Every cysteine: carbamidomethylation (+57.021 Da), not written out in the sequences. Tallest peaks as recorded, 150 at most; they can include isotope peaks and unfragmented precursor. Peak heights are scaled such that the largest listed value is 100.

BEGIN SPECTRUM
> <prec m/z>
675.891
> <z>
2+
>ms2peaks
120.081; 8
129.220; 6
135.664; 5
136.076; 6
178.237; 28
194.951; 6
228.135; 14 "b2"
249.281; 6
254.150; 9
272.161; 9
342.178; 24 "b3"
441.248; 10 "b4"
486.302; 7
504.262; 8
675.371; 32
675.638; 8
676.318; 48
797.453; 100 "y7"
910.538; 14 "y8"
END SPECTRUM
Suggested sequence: [Carbamyl]-ALNVLPPDVLTR (confidence 0.35) or none of these (confidence 0.65)
Observed mass: 1349.767 Da

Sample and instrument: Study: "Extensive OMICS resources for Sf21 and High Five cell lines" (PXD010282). The study's record names Spodoptera frugiperda and Trichoplusia ni. The sample: strain: High Five; material: cells; extract: tryptic peptides, high pH reversed-phase prefractionated; method: MaxQuant Andromeda peak list, HCD FTMS. The digestion used trypsin. Note that fragments of known charge are reported as if singly charged.